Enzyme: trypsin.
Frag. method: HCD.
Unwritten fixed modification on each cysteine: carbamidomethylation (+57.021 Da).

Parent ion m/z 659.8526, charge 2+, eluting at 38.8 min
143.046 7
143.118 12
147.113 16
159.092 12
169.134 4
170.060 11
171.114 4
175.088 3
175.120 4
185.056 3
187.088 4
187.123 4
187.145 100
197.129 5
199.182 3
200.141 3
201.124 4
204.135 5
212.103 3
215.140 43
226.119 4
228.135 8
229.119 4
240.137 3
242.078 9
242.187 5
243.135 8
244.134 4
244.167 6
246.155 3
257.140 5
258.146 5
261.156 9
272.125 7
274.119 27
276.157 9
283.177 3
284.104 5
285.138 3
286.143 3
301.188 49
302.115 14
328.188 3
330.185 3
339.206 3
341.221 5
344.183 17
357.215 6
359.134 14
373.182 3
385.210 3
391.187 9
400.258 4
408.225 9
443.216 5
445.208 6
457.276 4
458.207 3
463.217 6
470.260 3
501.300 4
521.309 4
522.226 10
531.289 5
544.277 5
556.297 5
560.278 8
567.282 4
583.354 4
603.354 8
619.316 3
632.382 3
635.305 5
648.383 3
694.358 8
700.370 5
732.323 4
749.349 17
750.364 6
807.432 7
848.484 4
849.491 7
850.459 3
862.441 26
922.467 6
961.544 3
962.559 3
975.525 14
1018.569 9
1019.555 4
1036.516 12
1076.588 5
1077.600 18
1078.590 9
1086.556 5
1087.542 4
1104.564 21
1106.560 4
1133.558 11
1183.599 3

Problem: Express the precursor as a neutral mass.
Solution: Subtract 1.00728 from the m/z and multiply the result by 2: 1317.691 Da.

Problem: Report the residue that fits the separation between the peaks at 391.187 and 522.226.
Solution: The gap comes to 131.039. The residue that fits is methionine (M), residue mass 131.040.

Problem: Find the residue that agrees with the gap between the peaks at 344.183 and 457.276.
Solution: They sit 113.093 apart, and that matches leucine or isoleucine (L/I) (residue mass 113.084).

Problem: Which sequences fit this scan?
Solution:
1) TLEILNLMDEK: 0.99

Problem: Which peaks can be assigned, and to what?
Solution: 187.145 a(2), 215.140 b(2), 862.441 y(7), 1104.564 y(9), 749.349 y(6), 344.183 b(3), 147.113 y(1), 975.525 y(8), 522.226 y(4), 391.187 y(3), 276.157 y(2), 341.221 ILN internal, 258.146 y(2)-18, 635.305 y(5), 1086.556 y(9)-18, 197.129 b(2)-18, 544.277 y(9)-17^2+, 1087.542 y(9)-17, 457.276 b(4), 732.323 y(6)-17, 470.260 EILN internal
Probably mixed in: DWGVDVFTVPGK [z=2] - 204.135 y(2), 301.188 y(3), 302.115 b(2), 359.134 b(3), 400.258 y(4), 458.207 b(4), 961.544 y(9)